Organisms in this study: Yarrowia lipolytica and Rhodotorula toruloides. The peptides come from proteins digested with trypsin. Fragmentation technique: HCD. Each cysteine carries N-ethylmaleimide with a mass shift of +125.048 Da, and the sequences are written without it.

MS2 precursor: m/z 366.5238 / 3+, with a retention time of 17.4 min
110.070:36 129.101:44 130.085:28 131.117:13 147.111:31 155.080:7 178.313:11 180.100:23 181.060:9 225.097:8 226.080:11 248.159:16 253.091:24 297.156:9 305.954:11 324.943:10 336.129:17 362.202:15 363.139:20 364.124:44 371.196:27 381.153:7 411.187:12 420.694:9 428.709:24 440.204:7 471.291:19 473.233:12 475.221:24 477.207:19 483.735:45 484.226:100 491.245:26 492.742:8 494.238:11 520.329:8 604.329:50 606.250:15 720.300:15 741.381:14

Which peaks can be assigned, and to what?
y1 (147.111); y2 (248.159); y3 (362.202); y4 (491.245); y5 (604.329); y6 (741.381); y6^2 (371.196); y7^2 (428.709); y8^2 (492.742); b4 (494.238); y1-18 (129.101); y1-17 (130.085); y4-18 (473.233); y8-18^2 (483.735); y8-17^2 (484.226); b4-17 (477.207); int. DH-28 (225.097); int. DH (253.091); int. QDH (381.153); H immonium (110.070)

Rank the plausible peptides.
LQDHLENTK (confidence 99%)

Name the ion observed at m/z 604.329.
At m/z 604.329: y5, corresponding to the last 5 residues (LENTK), charge 1+.

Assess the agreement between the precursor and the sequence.
-1.6 ppm, based on a calculated m/z of 366.5244.

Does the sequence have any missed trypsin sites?
No missed sites.

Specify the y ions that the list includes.
y1, y2, y3, y4, y5, y6, y7 and y8.